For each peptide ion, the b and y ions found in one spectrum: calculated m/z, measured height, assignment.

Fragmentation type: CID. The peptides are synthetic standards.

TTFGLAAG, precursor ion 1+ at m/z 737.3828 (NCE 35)
388.219 4 y5
407.193 1 b4
520.277 25 b5
535.287 19 y6
591.314 56 b6
662.351 100 b7

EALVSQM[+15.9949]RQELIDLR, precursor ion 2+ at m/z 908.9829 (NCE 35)
288.203 56 y2
403.230 4 y3
516.314 3 y4
595.322 1 y9++
629.398 10 y5
659.351 1 y10++
702.867 3 y11++
707.872 1 b12++
752.401 1 y12++
758.441 2 y6
808.943 2 y13++
844.462 26 y14++
886.499 10 y7
931.467 2 b8
1188.568 9 b10
1189.636 2 y9
1301.652 2 b11
1414.736 4 b12
1529.763 100 b13
1642.847 4 b14

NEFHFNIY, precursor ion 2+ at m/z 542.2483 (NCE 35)
182.081 38 y1
244.093 4 b2
295.165 8 y2
395.169 4 b6++
420.706 1 y6++
451.711 33 b7++
528.220 6 b4
556.277 2 y4
675.289 2 b5
693.336 2 y5
789.331 15 b6
840.404 9 y6
902.416 100 b7

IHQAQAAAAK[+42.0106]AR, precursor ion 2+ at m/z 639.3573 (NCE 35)
246.156 5 y2
251.150 47 b2
325.174 1 b6++
360.693 2 b7++
379.209 34 b3
396.212 3 b8++
416.262 17 y3
431.730 2 b9++
450.246 12 b4
487.299 23 y4
514.286 5 y10++
552.301 7 b11++
558.336 35 y5
578.305 18 b5
582.815 58 y11++
629.373 85 y6
649.342 14 b6
700.410 36 y7
720.379 14 b7
791.416 19 b8
828.469 38 y8
862.453 13 b9
899.506 63 y9
1027.564 100 y10
1032.558 7 b10
1103.596 7 b11

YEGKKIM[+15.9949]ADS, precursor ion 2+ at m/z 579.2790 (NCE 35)
293.113 19 b2
350.135 1 b3
433.226 27 y8++
433.726 7 b7++
439.149 4 y4
469.244 5 b8++
478.230 4 b4
497.747 5 y9++
526.758 100 b9++
552.233 4 y5
606.325 3 b5
680.328 10 y6
719.409 8 b6
808.423 3 y7
865.445 42 y8
866.444 19 b7
994.487 1 y9

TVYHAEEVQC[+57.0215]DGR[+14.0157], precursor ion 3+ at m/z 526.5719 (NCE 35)
189.135 5 y1
201.123 17 b2
246.156 30 y2
251.126 2 b4++
261.110 12 y4++
325.140 30 y5++
351.166 6 b6++
361.183 27 y3
364.187 2 b3
374.674 25 y6++
415.688 19 b7++
439.195 9 y7++
465.222 54 b8++
501.246 64 b4
521.214 60 y4
539.235 3 y9++
572.283 7 b5
607.765 4 y10++
609.266 24 b10++
649.272 73 y5
666.780 16 b11++
689.296 100 y11++
695.291 6 b12++
701.325 11 b6
738.830 2 y12++
748.341 5 y6
830.368 51 b7
877.383 2 y7
929.436 32 b8
1057.495 6 b9

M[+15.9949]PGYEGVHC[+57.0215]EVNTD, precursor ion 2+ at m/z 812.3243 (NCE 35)
235.092 1 y2
245.095 5 b2
302.117 2 b3
349.135 9 y3
448.204 5 y4
465.180 10 b4
487.206 4 y8++
515.717 4 y9++
524.205 3 b9++
577.246 6 y5
580.238 5 y10++
588.726 18 b10++
594.223 16 b5
638.260 35 b11++
651.244 6 b6
661.770 8 y11++
690.280 10 y12++
695.282 100 b12++
737.277 83 y6
738.807 75 y13++
745.806 95 b13++
750.313 19 b7
874.336 26 y7
887.372 18 b8
973.404 7 y8
1030.426 24 y9
1047.402 8 b9
1159.468 21 y10
1176.445 19 b10
1275.513 69 b11
1322.532 5 y11
1379.553 13 y12
1389.556 4 b12
1476.606 1 y13